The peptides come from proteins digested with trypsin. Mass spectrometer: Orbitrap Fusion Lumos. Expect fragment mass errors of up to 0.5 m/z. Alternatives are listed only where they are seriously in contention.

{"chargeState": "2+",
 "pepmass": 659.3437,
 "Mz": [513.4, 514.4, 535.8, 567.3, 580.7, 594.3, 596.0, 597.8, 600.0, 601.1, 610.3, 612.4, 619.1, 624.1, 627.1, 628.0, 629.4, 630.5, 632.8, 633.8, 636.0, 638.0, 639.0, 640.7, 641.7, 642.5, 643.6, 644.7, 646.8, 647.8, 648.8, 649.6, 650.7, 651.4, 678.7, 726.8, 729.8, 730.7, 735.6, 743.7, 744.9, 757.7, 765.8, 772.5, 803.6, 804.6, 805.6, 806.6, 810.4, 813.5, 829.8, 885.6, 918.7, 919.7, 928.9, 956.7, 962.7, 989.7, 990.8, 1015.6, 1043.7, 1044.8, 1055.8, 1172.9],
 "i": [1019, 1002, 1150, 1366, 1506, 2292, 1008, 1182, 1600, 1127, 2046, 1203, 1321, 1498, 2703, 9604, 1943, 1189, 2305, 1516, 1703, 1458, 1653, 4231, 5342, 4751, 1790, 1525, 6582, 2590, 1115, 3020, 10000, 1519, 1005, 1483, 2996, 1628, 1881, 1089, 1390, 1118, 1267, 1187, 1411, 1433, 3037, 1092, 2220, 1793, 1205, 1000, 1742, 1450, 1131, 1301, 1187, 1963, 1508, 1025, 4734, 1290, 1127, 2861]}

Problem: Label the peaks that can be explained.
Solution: 805.6 y6 | 918.7 y7 +L | 989.7 y8 +A | 580.7 y10++ +GL | 624.1 y11++ +S | 513.4 b6 | 1043.7 b10 | 650.7 parent-H2O++ | 806.6 y6 isotope | 990.8 y8 isotope | 1044.8 b10 isotope

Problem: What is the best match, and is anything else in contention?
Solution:
  ASGLALYHDDKK (confidence 0.99)

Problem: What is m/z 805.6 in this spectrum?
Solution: The peak at m/z 805.6 comes from y6, that is, the last 6 residues (YHDDKK), charge 1+.

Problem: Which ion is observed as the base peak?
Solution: The ion at m/z 650.7 is parent-H2O++, corresponding to the whole peptide after loss of water.

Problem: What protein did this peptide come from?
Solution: Uncharacterized protein (SELMODRAFT_140053, D8QNI7), residues 150 to 161 (shared; other genes: 1).

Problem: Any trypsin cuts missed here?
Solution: Cleavage did not occur after K11; the total is 1.